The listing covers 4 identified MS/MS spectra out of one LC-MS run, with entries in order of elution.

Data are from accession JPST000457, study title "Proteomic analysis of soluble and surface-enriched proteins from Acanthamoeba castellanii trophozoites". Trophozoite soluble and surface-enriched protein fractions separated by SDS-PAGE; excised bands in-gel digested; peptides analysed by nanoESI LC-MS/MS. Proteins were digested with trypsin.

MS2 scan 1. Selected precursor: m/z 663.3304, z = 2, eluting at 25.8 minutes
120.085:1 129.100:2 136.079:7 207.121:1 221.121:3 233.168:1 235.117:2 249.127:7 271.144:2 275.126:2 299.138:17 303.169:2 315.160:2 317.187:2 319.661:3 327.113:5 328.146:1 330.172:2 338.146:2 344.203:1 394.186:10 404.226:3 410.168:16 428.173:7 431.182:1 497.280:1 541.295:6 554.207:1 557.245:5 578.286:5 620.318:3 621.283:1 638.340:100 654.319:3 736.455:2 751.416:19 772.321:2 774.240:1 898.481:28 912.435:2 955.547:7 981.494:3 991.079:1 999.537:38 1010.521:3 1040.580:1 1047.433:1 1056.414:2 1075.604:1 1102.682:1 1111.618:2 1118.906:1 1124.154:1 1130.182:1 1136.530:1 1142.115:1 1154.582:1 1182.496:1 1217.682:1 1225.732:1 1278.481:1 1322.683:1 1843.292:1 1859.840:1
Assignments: 638.340 -> y6, 999.537 -> y9, 898.481 -> y8, 751.416 -> y7, 299.138 -> a2, 410.168 -> b3-18, 428.173 -> b3, 136.079 -> a1, 541.295 -> y5, 557.245 -> b4-18, 404.226 -> y4, 654.319 -> precursor-18(2+), 620.318 -> y6-18, 981.494 -> y9-18, 319.661 -> y6(2+), 303.169 -> y3, 271.144 -> y5(2+), 235.117 -> internal PH, 621.283 -> y6-17, 207.121 -> internal PH-28
Suggested sequence: YYTFLPHTAGR (99%)
Modified residues: none
Elemental formula: C63H88N16O16
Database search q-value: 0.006
Stretches of unproven order: A9-R11

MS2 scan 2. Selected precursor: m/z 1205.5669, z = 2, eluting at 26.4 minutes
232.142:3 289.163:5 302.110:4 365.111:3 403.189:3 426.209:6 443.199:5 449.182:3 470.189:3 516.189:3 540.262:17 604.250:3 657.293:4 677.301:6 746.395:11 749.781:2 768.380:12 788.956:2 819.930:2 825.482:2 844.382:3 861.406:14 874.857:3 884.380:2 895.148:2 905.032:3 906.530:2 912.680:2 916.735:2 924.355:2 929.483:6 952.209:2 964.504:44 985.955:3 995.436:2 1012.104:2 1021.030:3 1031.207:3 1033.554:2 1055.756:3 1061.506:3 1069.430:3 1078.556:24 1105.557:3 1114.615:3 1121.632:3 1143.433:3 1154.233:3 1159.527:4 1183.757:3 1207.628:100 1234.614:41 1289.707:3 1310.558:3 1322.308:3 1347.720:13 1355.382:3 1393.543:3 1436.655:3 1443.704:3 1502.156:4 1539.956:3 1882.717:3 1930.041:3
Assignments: 964.504 -> y9, 1078.556 -> y10, 540.262 -> y5, 1347.720 -> y13, 768.380 -> y7, 289.163 -> y3, 470.189 -> b5-17, 232.142 -> y2, 1061.506 -> b20(2+)
Suggested sequence: SNGDITMDTQLGVNPVIDNHGGR (90%)
Modified residues: none
Elemental formula: C98H160N32O37S
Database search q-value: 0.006
Stretches of unproven order: S1-Q10, L11-V13, P15-V16, I17-D18, N19-H20, G22-R23

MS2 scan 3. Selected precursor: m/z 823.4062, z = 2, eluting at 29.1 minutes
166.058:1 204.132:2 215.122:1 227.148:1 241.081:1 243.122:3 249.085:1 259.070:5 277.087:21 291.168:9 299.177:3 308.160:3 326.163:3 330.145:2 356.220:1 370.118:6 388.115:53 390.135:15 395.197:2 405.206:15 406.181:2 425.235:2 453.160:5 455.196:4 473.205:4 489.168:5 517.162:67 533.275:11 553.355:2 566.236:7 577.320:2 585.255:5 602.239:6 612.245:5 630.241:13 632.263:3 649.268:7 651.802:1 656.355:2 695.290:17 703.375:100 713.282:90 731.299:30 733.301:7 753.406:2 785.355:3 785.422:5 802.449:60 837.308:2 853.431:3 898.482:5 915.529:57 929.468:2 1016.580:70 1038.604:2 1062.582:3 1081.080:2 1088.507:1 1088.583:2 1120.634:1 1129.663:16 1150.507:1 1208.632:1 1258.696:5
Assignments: 703.375 -> y7, 713.282 -> b6-18, 1016.580 -> y10, 517.162 -> b4, 802.449 -> y8, 915.529 -> y9, 388.115 -> b3, 731.299 -> b6, 277.087 -> internal EM(+15.99), 1129.663 -> y11, 405.206 -> y4, 630.241 -> b5, 533.275 -> y5, 291.168 -> y3, 370.118 -> b3-18, 612.245 -> b5-18, 785.422 -> y8-17, 453.160 -> b4-64, 898.482 -> y9-17, 489.168 -> a4, 1258.696 -> y12, 299.177 -> internal GLQ, 330.145 -> internal QNS, 204.132 -> y2, 241.081 -> b2
Suggested sequence: (-17.03)-QEM(+15.99)ELTLVGLQNSGK (98%)
Modified residues: cyclisation to pyroglutamate on the N-terminus and oxidation on M3
Elemental formula: C69H116N18O26S
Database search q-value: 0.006
Stretches of unproven order: Q1-E2, G9-L10, G14-K15

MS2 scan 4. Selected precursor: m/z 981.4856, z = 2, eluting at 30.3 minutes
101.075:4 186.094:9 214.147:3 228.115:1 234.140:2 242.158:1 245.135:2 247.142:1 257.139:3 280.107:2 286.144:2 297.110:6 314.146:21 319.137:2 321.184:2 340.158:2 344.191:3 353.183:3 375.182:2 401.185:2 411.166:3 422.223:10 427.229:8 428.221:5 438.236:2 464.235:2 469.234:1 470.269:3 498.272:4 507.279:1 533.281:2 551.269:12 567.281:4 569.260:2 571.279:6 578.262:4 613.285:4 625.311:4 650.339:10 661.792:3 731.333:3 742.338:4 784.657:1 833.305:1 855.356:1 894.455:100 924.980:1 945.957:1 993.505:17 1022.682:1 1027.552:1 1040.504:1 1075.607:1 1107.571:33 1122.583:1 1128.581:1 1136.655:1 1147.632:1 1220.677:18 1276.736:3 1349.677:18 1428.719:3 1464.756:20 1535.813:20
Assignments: 894.455 -> y8, 1107.571 -> y10, 314.146 -> b3, 1535.813 -> y14, 1464.756 -> y13, 1220.677 -> y11, 1349.677 -> y12, 993.505 -> y9, 551.269 -> y5, 650.339 -> y6, 422.223 -> y4, 186.094 -> b2, 427.229 -> b4, 297.110 -> b3-17, 428.221 -> internal QLAD, 613.285 -> b6, 498.272 -> b5, 742.338 -> b7, 470.269 -> a5, 234.140 -> y2, 321.184 -> y3, 286.144 -> a3, 247.142 -> internal FV
Suggested sequence: GQQLADELNVPFVETSSK (99%)
Modified residues: none
Elemental formula: C85H136N22O31
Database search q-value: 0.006
Stretches of unproven order: G1-Q2, P11-F12, S17-K18